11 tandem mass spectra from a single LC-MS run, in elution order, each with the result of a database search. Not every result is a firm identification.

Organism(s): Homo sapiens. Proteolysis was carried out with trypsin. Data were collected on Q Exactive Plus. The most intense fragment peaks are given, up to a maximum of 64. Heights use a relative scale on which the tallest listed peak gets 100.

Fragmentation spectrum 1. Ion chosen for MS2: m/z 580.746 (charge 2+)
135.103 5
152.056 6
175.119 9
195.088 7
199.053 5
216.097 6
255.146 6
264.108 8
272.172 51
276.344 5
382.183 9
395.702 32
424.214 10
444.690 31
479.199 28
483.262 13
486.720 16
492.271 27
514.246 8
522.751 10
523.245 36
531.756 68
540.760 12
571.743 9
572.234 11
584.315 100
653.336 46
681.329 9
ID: TNGHS[+79.9663]PSQPR [99%]
Calculated mass: 1159.4772 Da; Source protein: PALM2-AKAP2 fusion protein (PALM2AKAP2, Q9Y2D5); Measured neutral mass: 1159.477 Da; Residues whose order the peaks leave open: T1-N2, H4-S5, P6-Q8
Peaks accounted for: 175.12 (y1) | 195.09 (GH internal) | 216.10 (b2) | 255.15 (y2-17) | 272.17 (y2) | 395.70 (y7-98^2) | 424.21 (y8-98^2) | 444.69 (y7^2) | 479.20 (b5-98) | 531.76 (precursor-98^2) | 571.74 (precursor-18^2) | 572.23 (precursor-17^2) | 584.32 (y5) | 653.34 (y6-98)

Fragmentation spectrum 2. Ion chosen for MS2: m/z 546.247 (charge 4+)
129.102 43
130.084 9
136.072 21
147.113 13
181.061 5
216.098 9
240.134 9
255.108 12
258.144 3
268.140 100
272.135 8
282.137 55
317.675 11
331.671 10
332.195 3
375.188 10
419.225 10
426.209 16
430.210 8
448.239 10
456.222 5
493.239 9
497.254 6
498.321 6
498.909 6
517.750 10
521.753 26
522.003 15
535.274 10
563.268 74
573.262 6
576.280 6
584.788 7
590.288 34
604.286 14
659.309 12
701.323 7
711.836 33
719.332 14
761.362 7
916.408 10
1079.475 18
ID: DRPGHVSQKYS[+79.9663]QEGNSGQK [98%]
Calculated mass: 2180.9600 Da; Source protein: RNA-binding protein 12B (RBM12B, Q8IXT5); Measured neutral mass: 2180.959 Da; Residues whose order the peaks leave open: D1-R2, P3-G4, Q8-Q12, G14-N15, G17-Q18
Peaks accounted for: 129.10 (y1-18) | 130.08 (y1-17) | 147.11 (y1) | 216.10 (SQ internal) | 255.11 (b2-17) | 258.14 (y2-17) | 272.14 (b2) | 282.14 (b5^2) | 331.67 (b6^2) | 332.20 (y3) | 375.19 (b7^2) | 419.23 (y4) | 426.21 (b4) | 430.21 (b8-18^2) | 448.24 (RPGH internal) | 521.75 (precursor-98^4) | 522.00 (precursor-98^4 13C) | 535.27 (a5) | 563.27 (b5) | 573.26 (y6-17) | 576.28 (b10-17^2) | 590.29 (y6) | 604.29 (y11-98^2) | 701.32 (y7-18) | 711.84 (y13-98^2) | 719.33 (y7) | 761.36 (y14-98^2) | 916.41 (y9-98) | 1079.48 (y10-98)

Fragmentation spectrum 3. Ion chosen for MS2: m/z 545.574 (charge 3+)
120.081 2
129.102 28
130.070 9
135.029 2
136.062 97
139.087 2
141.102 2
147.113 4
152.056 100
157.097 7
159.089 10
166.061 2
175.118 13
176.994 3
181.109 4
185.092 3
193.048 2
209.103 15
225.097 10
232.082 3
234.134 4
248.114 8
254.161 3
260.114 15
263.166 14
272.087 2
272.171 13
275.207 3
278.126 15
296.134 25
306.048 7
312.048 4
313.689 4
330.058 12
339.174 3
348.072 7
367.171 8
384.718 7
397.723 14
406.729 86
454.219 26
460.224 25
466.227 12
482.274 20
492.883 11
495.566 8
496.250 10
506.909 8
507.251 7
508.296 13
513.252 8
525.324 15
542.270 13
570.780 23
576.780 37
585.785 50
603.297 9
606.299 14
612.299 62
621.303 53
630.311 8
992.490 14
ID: ASHASS[+79.9663]SDWTPRPR [50%] or ASHASSS[+79.9663]DWTPRPR [40%]
Localization is not certain.
Source protein: NAD-dependent protein deacetylase sirtuin-1 (SIRT1, Q96EB6); Measured neutral mass: 1633.700 Da
Peaks accounted for, taking the likeliest candidate: 159.09 (imm(W)) | 175.12 (y1) | 254.16 (y2-18) | 263.17 (y4^2) | 272.17 (y2) | 278.13 (b3-18) | 296.13 (b3) | 313.69 (y5^2) | 339.17 (a4) | 367.17 (b4) | 397.72 (y6-18^2) | 406.73 (y6^2) | 492.88 (y12^3) | 508.30 (y4-17) | 525.32 (y4) | 542.27 (y9-98^2) | 585.79 (y10-98^2) | 621.30 (y11-98^2)

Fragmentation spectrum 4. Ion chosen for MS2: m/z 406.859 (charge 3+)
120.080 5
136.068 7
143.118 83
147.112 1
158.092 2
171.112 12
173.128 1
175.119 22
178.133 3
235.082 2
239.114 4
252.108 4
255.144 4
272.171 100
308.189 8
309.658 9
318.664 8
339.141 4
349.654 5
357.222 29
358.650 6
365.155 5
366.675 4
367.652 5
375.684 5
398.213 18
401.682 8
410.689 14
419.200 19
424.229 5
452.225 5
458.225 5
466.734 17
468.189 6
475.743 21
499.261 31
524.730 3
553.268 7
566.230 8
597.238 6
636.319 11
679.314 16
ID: GLLSNHTGS[+79.9663]PR [98%]
Calculated mass: 1217.5554 Da; Source protein: Chromatin assembly factor 1 subunit A (CHAF1A, Q13111); Measured neutral mass: 1217.555 Da; Residues whose order the peaks leave open: G1-L2, S4-N5, T7-S9
Peaks accounted for: 143.12 (a2) | 158.09 (y1-17) | 171.11 (b2) | 175.12 (y1) | 239.11 (HT internal) | 252.11 (NH internal) | 255.14 (y2-17) | 272.17 (y2) | 318.66 (y6-98^2) | 339.14 (SNH internal) | 358.65 (y6-18^2) | 367.65 (y6^2) | 375.68 (y7-98^2) | 398.21 (y4-98) | 419.20 (y8-98^2) | 452.23 (LSNH internal) | 468.19 (y8^2) | 475.74 (y9-98^2) | 499.26 (y5-98) | 524.73 (y9^2) | 597.24 (y5) | 636.32 (y6-98)

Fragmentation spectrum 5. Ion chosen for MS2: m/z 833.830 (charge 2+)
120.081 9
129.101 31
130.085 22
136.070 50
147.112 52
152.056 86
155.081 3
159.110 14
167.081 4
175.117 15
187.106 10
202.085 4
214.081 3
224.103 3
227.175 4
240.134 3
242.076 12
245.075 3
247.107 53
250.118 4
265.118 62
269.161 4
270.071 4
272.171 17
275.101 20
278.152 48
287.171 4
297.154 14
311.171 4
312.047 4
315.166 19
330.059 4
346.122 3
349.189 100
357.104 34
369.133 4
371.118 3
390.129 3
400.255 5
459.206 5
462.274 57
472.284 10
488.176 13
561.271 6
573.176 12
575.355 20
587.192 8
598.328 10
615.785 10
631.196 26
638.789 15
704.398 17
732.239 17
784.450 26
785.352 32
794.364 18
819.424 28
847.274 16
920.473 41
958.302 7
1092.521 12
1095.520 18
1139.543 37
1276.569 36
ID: EYDS[+79.9663]GDTDEIIAMK [99%]
Calculated mass: 1665.6481 Da; Source protein: Nucleolar protein 8 (NOL8, Q76FK4); Measured neutral mass: 1665.645 Da; Residues whose order the peaks leave open: E1-S4, G5-D6
Peaks accounted for: 129.10 (y1-18) | 130.09 (y1-17) | 147.11 (y1) | 227.18 (II internal) | 245.08 (DE internal) | 265.12 (a2) | 275.10 (b2-18) | 278.15 (y2) | 346.12 (TDE internal) | 349.19 (y3) | 390.13 (b3-18) | 459.21 (TDEI internal) | 462.27 (y4) | 575.36 (y5) | 638.79 (y12-98^2) | 704.40 (y6) | 819.42 (y7) | 920.47 (y8) | 1092.52 (y10) | 1276.57 (y12-98)

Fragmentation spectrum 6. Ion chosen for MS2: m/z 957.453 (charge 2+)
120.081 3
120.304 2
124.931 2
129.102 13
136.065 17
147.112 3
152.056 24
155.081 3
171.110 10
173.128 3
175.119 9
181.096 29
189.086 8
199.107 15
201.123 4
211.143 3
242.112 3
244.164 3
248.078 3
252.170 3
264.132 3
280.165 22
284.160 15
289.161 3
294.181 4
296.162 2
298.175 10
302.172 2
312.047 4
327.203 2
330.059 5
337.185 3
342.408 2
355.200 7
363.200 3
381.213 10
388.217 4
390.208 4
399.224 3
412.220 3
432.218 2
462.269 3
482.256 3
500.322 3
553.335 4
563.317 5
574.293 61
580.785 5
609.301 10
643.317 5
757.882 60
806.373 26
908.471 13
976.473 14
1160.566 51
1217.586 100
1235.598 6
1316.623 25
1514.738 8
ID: TSLPTVGPSGLYS[+79.9663]PSTNR [99%]
Calculated mass: 1912.8932 Da; Source protein: Activating transcription factor 7-interacting protein 1 (ATF7IP, Q6VMQ6); Measured neutral mass: 1912.891 Da; Residues whose order the peaks leave open: T1-S2, T5-S13, P14-S15
Peaks accounted for: 155.08 (GP internal) | 171.11 (GL internal) | 173.13 (SL-28 internal) | 175.12 (y1) | 181.10 (PT-18 internal) | 189.09 (b2) | 199.11 (PT internal) | 201.12 (SL internal) | 211.14 (LP internal) | 242.11 (GPS internal) | 280.17 (SLP-18 internal) | 284.16 (b3-18) | 289.16 (y2) | 298.18 (SLP internal) | 302.17 (b3) | 355.20 (PTVG internal) | 381.21 (b4-18) | 390.21 (y3) | 399.22 (b4) | 482.26 (b5-18) | 574.29 (y5) | 580.79 (y11-98^2) | 609.30 (y12-98^2) | 643.32 (y6-98) | 757.88 (y15-98^2) | 806.37 (y7-98) | 908.47 (precursor-98^2) | 976.47 (y9-98) | 1160.57 (y11-98) | 1217.59 (y12-98) | 1514.74 (y15-98)

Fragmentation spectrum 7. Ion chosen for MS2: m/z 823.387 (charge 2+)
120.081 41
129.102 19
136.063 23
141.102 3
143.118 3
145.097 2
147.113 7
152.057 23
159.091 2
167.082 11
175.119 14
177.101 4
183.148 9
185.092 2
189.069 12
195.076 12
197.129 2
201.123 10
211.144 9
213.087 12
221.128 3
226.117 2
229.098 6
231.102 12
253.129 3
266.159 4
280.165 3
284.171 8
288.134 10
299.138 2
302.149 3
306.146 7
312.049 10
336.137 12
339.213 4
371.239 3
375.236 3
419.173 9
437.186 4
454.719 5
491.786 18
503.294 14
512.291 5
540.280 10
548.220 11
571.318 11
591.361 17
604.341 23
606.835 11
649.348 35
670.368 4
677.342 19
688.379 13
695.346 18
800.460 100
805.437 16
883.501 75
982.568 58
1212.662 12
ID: MGFTEVT[+79.9663]PVTGASLR [99%]
Calculated mass: 1644.7583 Da; Source protein: Double-stranded RNA-specific adenosine deaminase (ADAR, P55265); Measured neutral mass: 1644.759 Da; Residues whose order the peaks leave open: M1-G2, E5-T7, P8-V9, G11-A12, S13-L14
Peaks accounted for: 120.08 (imm(F)) | 175.12 (y1) | 189.07 (b2) | 197.13 (PV internal) | 201.12 (VT internal) | 288.13 (GFT-18 internal) | 306.15 (GFT internal) | 336.14 (b3) | 375.24 (y3) | 419.17 (b4-18) | 437.19 (b4) | 491.79 (y10-98^2) | 503.29 (y5) | 548.22 (b5-18) | 604.34 (y6) | 606.84 (y12-98^2) | 800.46 (y8) | 883.50 (y9-98) | 982.57 (y10-98) | 1212.66 (y12-98)

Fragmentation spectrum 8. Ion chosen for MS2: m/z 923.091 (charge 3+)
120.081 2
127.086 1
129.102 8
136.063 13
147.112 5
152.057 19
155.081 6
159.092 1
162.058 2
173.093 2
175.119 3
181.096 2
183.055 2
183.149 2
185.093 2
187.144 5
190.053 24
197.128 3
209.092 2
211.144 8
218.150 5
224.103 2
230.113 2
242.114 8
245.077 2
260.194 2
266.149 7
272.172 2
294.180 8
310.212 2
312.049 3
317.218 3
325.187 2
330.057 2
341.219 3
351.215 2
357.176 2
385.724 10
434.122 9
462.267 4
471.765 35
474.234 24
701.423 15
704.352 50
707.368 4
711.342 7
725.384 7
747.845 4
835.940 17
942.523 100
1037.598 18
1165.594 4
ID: [-17.0265]-QPLTS[+79.9663]PGSVS[+79.9663]PSRDSSVPGSPSSIVAK [50%] or [-17.0265]-QPLTS[+79.9663]PGS[+79.9663]VSPSRDSSVPGSPSSIVAK [10%] or [-17.0265]-QPLT[+79.9663]SPGSVS[+79.9663]PSRDSSVPGSPSSIVAK [10%] or [-17.0265]-QPLT[+79.9663]S[+79.9663]PGSVSPSRDSSVPGSPSSIVAK [5%]
Localization is not certain.
Measured neutral mass: 2766.251 Da
Peaks accounted for, taking the likeliest candidate: 127.09 (PG-28 internal) | 129.10 (y1-18) | 147.11 (y1) | 155.08 (PG internal) | 181.10 (a2) | 183.15 (PL-28 internal) | 185.09 (PS internal) | 197.13 (VP internal) | 209.09 (b2) | 211.14 (PL internal) | 218.15 (y2) | 224.10 (PGS-18 internal) | 242.11 (PGS internal) | 294.18 (a3) | 317.22 (y3) | 351.22 (y7^2) | 385.72 (y8-18^2) | 471.77 (y10^2) | 701.42 (y7) | 835.94 (y17^2) | 942.52 (y10)

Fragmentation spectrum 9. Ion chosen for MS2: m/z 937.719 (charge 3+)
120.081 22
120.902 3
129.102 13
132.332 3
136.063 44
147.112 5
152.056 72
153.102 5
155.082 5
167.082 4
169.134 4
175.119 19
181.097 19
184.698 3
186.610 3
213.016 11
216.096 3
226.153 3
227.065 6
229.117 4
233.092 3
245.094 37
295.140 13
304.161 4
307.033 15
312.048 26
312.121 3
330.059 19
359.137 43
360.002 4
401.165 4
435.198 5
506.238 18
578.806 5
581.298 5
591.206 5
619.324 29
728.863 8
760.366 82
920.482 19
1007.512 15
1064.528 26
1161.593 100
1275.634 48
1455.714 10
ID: SDS[+79.9663]TNSEDNYVPM[+15.9949]NPGSSTLLAMER [25%] or S[+79.9663]DSTNSEDNYVPM[+15.9949]NPGSSTLLAMER [25%] or SDSTNS[+79.9663]EDNYVPM[+15.9949]NPGSSTLLAMER [20%] or SDST[+79.9663]NSEDNYVPM[+15.9949]NPGSSTLLAMER [10%]
Localization is not certain.
Measured neutral mass: 2810.135 Da
Peaks accounted for, taking the likeliest candidate: 155.08 (PG internal) | 175.12 (y1) | 216.10 (TN internal) | 245.09 (PM[+15.9949] internal) | 304.16 (y2) | 359.14 (PM[+15.9949]N internal) | 435.20 (y3) | 506.24 (y4) | 581.30 (y11^2) | 619.32 (y5) | 760.37 (y14^2) | 920.48 (y8) | 1007.51 (y9) | 1064.53 (y10) | 1161.59 (y11) | 1275.63 (y12) | 1455.71 (y14-64)

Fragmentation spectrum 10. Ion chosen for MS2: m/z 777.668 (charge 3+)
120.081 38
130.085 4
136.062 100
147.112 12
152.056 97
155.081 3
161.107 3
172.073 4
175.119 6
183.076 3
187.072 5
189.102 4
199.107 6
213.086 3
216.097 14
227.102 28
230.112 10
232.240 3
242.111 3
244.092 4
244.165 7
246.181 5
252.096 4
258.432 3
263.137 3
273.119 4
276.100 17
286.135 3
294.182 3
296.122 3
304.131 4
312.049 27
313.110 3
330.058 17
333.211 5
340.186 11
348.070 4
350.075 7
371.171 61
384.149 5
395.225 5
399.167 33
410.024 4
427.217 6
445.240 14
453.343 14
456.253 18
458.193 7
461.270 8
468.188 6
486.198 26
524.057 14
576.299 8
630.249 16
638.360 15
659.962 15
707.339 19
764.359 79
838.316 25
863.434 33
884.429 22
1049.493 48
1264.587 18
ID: [-17.0265]-QAS[+79.9663]FSGSPEISQGEVGMDQSVK [95%]
Calculated mass: 2329.9774 Da; Source protein: Transcription factor HIVEP2 (HIVEP2, P31629); Measured neutral mass: 2329.982 Da; Residues whose order the peaks leave open: Q1-A2, F4-I10, S11-Q12, G13-E14
Peaks accounted for: 120.08 (imm(F)) | 130.09 (y1-17) | 147.11 (y1) | 155.08 (a2) | 183.08 (b2) | 242.11 (GSP internal) | 246.18 (y2) | 252.10 (b3-98) | 273.12 (SQG internal) | 333.21 (y3) | 340.19 (PEI internal) | 350.08 (b3) | 399.17 (b4-98) | 427.22 (SPEI internal) | 461.27 (y4) | 486.20 (b5-98) | 576.30 (y5) | 630.25 (b7-98) | 707.34 (y6) | 764.36 (y7) | 863.43 (y8) | 1049.49 (y10) | 1264.59 (y12)

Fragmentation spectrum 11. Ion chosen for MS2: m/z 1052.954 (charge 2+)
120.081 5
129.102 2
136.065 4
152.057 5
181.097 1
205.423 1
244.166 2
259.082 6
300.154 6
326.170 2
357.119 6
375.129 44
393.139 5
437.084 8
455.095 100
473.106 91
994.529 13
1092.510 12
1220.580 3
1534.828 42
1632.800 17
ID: S[+79.9663]M[+15.9949]GTGDTPGLEVPSS[+79.9663]PLRK [35%] or S[+79.9663]M[+15.9949]GTGDTPGLEVPS[+79.9663]SPLRK [10%]
Localization is not certain.
Measured neutral mass: 2103.893 Da
Peaks accounted for, taking the likeliest candidate: 129.10 (y1-18) | 300.15 (GLE internal) | 326.17 (EVP internal) | 375.13 (b4-98) | 455.10 (b4-18) | 473.11 (b4) | 1534.83 (y15-98) | 1632.80 (y15)